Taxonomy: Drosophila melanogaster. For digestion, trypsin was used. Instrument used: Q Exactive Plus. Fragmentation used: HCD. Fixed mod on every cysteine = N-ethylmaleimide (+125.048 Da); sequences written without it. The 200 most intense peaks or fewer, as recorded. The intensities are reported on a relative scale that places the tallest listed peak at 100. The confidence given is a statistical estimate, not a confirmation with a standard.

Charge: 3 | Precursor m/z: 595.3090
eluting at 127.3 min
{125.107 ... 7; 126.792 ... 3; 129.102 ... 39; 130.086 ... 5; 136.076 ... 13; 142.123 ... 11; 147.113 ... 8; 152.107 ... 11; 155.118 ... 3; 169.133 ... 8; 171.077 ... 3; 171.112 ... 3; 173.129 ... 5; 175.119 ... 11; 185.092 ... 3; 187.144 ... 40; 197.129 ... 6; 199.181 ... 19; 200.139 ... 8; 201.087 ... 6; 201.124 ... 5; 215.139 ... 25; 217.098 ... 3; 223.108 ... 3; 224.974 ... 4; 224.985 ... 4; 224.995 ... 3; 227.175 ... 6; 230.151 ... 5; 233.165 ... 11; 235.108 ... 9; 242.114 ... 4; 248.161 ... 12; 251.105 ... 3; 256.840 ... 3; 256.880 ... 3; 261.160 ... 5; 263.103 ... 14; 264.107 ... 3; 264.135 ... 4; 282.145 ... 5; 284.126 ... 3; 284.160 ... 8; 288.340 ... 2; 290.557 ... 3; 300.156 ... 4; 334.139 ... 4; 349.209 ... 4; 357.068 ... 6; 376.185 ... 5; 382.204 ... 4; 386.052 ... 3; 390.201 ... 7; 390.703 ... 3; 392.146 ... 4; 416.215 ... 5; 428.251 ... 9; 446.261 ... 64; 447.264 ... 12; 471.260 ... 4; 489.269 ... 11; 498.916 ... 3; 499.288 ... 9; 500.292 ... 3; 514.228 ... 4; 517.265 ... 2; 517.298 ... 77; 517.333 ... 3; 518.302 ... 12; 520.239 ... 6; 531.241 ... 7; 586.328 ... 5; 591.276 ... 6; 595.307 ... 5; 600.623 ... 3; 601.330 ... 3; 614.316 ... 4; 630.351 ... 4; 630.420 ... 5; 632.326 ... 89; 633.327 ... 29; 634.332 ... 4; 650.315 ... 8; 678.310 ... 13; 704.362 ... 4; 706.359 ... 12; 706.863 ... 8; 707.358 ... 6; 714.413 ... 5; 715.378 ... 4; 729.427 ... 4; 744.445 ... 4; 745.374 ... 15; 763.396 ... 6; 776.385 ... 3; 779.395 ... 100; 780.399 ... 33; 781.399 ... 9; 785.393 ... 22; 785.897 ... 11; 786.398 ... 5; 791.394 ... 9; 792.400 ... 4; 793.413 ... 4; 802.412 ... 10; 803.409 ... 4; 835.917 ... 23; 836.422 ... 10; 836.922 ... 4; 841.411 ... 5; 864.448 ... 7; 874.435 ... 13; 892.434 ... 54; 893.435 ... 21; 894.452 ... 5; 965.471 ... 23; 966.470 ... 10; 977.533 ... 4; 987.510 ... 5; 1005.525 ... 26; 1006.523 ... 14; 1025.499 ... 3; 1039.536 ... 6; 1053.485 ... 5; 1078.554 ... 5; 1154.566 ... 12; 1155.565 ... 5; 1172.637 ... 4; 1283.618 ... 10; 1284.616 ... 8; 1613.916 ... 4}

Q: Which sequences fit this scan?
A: LTSAKEDFLFDAPTTK
Assignment confidence: confident

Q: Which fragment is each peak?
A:
ion	m/z
y1	147.113
y2	248.161
y3	349.209
y4	446.261
y5	517.298
y6	632.326
y7	779.395
y7^2+	390.201
y10	1154.566
y11	1283.618
y12^2+	706.359
y14^2+	785.393
y15^2+	835.917
b2	215.139
b6	630.351
b7	745.374
b8	892.434
b9	1005.525
y1-H2O	129.102
y1-NH3	130.086
y2-H2O	230.151
y4-H2O	428.251
y5-H2O	499.288
y6-H2O	614.316
y14-H2O^2+	776.385
b2-H2O	197.129
b3-H2O	284.160
b8-H2O	874.435
b9-H2O	987.510
a2	187.144
a8	864.448
a9	977.533
parent^3+	595.307
int(AK)	200.139
int(FL-CO)	233.165
int(DF-CO)	235.108
int(FL)	261.160
int(DF)	263.103
int(PTT-H2O)	282.145
int(DAP)	284.126
int(PTT)	300.156
int(FDA)	334.139
int(DFL)	376.185
int(EDF)	392.146
int(SAKE)	416.215
int(KEDF)	520.239
int(DF) 13C	264.107
y7^2+ 13C	390.703
y4 13C	447.264
y5-H2O 13C	500.292
y5 13C	518.302
y6 13C	633.327
y6 13C2	634.332
y12^2+ 13C	706.863
y12^2+ 13C2	707.358
y7 13C	780.399
y7 13C2	781.399
y14^2+ 13C	785.897
y14^2+ 13C2	786.398
y15^2+ 13C	836.422
y15^2+ 13C2	836.922
b8 13C	893.435
b9 13C	1006.523
y10 13C	1155.565
y11 13C	1284.616

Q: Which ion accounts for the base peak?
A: At m/z 779.395: y7, corresponding to the last 7 residues (FDAPTTK), charge 1+.